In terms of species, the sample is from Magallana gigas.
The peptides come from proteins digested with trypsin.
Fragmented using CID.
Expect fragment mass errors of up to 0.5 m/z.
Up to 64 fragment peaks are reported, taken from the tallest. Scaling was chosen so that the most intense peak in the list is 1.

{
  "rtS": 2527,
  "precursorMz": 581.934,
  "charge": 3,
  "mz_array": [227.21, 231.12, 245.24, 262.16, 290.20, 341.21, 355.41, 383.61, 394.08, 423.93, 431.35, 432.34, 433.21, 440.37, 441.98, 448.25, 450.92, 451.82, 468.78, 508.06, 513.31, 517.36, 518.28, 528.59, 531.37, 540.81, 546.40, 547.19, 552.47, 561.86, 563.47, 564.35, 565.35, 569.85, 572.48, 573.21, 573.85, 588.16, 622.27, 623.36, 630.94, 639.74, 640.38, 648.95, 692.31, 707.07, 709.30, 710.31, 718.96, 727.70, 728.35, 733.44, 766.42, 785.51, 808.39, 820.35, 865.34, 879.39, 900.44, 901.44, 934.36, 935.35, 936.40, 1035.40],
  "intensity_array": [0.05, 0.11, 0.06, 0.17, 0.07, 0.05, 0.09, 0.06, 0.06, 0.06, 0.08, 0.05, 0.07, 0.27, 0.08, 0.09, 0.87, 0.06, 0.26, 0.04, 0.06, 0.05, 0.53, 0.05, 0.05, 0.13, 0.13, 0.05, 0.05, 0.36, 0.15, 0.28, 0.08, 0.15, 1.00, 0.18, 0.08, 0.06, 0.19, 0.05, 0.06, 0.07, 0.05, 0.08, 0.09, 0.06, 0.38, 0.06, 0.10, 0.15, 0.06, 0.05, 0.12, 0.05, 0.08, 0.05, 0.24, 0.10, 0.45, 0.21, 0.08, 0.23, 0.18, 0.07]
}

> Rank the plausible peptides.
HGASC(cam)PVGIGVSC(pam)SADR
Match confidence: probable, 90%

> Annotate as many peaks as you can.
{"y(2)": 290.20, "b(7) 2+ or y(6) 2+": 355.41, "b(8) 2+": 383.61, "y(8) 2+": 433.21, "b(9) 2+": 440.37, "y(4)": 448.25, "b(10) 2+": 468.78, "b(5)": 513.31, "y(10) 2+ or b(11) 2+": 518.28, "b(12) 2+": 561.86, "y(5)": 622.27, "y(5) isotope": 623.36, "b(13)-H2O 2+": 639.74, "b(13) 2+": 648.95, "y(6) or b(7)": 709.30, "b(15)-H2O 2+": 718.96, "b(15) 2+": 727.70, "b(8) or y(15)-H2O 2+": 766.42, "b(16) 2+": 785.51, "y(7)": 808.39, "y(8)": 865.34, "b(9)": 879.39}

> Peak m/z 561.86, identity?
It is b(12) 2+ at m/z 561.86: the first 12 residues (HGASCPVGIGVS), charge 2+.

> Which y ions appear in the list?
y2, y4, y5, y7 and y8.